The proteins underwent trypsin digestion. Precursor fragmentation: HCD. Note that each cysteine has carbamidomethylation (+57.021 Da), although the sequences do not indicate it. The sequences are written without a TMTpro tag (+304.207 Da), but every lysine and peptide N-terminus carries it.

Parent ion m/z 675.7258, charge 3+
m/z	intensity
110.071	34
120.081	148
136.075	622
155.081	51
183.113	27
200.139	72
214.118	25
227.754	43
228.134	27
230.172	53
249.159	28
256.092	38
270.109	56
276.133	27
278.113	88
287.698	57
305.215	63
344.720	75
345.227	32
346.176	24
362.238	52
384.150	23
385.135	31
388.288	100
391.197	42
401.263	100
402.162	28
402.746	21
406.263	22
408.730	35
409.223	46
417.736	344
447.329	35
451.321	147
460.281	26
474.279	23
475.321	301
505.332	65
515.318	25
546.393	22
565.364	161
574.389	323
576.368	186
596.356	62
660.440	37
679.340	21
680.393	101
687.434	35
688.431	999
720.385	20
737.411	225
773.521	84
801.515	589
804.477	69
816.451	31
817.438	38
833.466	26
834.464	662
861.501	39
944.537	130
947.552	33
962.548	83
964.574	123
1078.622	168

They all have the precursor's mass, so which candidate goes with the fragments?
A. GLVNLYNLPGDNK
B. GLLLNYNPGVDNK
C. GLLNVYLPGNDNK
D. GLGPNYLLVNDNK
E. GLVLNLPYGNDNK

(A)
Per candidate, the matched b and y ions number 15 for A, 5 for B, 7 for C, 5 for D and 7 for E.

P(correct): 99%
Annotated peaks: 136.075 (Y immonium); 155.081 (PG internal); 200.139 (NL-CO internal); 214.118 (VN internal); 228.134 (NL internal); 270.109 (PGD internal); 278.113 (YN internal); 305.215 (tag ion); 362.238 (b1); 384.150 (PGDN internal); 391.197 (NLY internal); 408.730 (y5-H2O++); 409.223 (y5-NH3++); 417.736 (y5++); 447.329 (a2); 451.321 (y1); 474.279 (y6++); 475.321 (b2); 546.393 (a3); 565.364 (y2); 574.389 (b3); 660.440 (a4); 680.393 (y3); 688.431 (b4); 720.385 (y4-NH3); 737.411 (y4); 773.521 (a5); 801.515 (b5); 816.451 (y5-H2O); 817.438 (y5-NH3); 834.464 (y5); 947.552 (y6); 964.574 (b6); 1078.622 (b7)